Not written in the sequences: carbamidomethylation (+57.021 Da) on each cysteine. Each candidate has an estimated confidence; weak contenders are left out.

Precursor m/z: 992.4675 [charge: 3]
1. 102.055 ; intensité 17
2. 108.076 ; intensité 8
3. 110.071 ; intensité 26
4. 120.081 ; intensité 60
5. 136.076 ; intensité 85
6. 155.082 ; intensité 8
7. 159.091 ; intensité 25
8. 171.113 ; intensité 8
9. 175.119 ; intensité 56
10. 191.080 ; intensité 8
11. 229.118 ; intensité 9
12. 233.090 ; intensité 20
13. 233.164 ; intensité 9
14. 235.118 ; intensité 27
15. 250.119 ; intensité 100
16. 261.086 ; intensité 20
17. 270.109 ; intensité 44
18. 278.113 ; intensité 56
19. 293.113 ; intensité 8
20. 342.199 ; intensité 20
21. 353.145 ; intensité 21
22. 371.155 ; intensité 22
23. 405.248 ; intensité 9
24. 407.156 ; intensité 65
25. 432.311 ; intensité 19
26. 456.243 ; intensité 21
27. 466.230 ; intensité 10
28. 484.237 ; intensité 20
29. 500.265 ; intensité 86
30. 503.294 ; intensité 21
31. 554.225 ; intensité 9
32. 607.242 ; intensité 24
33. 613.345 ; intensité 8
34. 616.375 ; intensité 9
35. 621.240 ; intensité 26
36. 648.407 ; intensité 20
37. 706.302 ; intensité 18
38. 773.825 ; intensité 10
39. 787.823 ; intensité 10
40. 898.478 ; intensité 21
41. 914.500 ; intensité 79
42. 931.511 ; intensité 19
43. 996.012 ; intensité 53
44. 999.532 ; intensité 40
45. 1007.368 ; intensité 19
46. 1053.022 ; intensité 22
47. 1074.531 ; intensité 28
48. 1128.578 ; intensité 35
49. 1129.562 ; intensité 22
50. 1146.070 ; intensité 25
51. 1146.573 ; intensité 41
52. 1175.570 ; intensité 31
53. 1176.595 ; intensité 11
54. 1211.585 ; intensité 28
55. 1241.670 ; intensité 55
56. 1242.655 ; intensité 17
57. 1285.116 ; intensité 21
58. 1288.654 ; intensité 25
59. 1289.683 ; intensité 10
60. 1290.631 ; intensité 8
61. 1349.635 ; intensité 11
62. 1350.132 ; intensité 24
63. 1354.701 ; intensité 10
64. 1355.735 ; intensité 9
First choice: not identified

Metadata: In terms of species, the sample is from Mus musculus. Sample details: strain: C57BL/6J; material: hippocampus; time: 7 days after status epilepticus induction. Digestion enzyme: trypsin. The mass spectrometer was Q Exactive.